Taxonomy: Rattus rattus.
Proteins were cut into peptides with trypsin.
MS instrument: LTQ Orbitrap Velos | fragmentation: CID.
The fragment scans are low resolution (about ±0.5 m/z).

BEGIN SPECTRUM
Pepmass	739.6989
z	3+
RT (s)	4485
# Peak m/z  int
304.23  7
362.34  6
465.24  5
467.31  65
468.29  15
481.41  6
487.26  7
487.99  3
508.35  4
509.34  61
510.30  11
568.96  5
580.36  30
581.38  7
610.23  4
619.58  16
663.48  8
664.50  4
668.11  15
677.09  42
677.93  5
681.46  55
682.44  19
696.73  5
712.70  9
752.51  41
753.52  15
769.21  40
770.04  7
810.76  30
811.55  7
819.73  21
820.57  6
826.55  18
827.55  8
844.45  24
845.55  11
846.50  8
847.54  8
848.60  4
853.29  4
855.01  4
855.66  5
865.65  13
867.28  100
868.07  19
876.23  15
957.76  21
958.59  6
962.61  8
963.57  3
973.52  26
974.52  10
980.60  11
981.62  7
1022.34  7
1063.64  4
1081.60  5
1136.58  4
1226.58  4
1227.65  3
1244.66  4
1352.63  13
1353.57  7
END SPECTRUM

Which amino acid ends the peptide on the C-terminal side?
That is arginine (R).

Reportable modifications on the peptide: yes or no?
Yes. The peptide carries the following: an iTRAQ 8-plex tag on the N-terminus and oxidation on M6.

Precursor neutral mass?
Evaluating 3 × (m/z − 1.00728) gives 2216.075 Da.

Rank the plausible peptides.
(itraq8)-GFPGYM(ox)YTDLATIYER 0.99

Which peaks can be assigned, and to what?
{"304.23": "y2", "362.34": "b1", "467.31": "y3", "468.29": "y3 iso1", "481.41": "a2", "509.34": "b2", "510.30": "b2 iso1", "580.36": "y4", "581.38": "y4 iso1", "619.58": "b8(2+)", "663.48": "b4", "668.11": "b9-H2O(2+)", "677.09": "b9(2+)", "681.46": "y5", "682.44": "y5 iso1", "752.51": "y6", "753.52": "y6 iso1", "769.21": "b11(2+)", "810.76": "b12-H2O(2+)", "819.73": "b12(2+)", "826.55": "b5", "827.55": "b5 iso1", "855.01": "y14(2+)", "865.65": "y7", "867.28": "b13-H2O(2+)", "876.23": "b13(2+)", "957.76": "b14(2+)", "962.61": "y8-H2O", "973.52": "b6", "974.52": "b6 iso1", "980.60": "y8", "981.62": "y8 iso1", "1063.64": "y9-H2O", "1081.60": "y9", "1136.58": "b7", "1244.66": "y10", "1352.63": "b9", "1353.57": "b9 iso1"}

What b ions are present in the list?
b1, b2, b4, b5, b6, b7, b8, b9, b11, b12, b13 and b14.